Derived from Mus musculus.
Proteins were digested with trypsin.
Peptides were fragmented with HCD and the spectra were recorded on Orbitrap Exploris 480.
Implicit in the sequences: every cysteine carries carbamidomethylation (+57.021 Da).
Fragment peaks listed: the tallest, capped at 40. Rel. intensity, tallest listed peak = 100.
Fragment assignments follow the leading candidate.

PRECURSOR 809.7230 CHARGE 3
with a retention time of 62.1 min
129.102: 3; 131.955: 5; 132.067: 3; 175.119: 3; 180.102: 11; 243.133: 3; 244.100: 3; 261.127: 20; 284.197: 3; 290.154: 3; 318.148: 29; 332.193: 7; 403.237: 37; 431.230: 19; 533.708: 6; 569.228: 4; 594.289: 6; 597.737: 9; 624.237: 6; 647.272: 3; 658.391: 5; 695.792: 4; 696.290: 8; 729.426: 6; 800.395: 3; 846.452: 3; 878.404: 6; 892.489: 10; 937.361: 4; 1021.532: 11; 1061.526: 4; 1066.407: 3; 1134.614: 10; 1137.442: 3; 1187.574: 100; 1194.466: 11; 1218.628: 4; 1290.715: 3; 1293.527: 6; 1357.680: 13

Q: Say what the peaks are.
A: 129.102: y1-18, 332.193: y3, 533.708: b9^2+, 569.228: b10^2+, 597.737: b11^2+, 624.237: b5, 647.272: b12^2+, 658.391: y6, 729.426: y7, 892.489: y8, 937.361: b8, 1021.532: y9, 1066.407: b9, 1134.614: y10, 1137.442: b10, 1194.466: b11, 1290.715: y12, 1293.527: b12

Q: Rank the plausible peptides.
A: NHQEDPSEEAGVLEYANLVGQK [almost certain]
Another precursor seems to contribute: IM(+15.99)GIPEDEQMGLLR (2+), giving 175.119: y1, 261.127: b2, 318.148: b3, 431.230: b4, 846.452: y7, 1187.574: y10, 1357.680: y12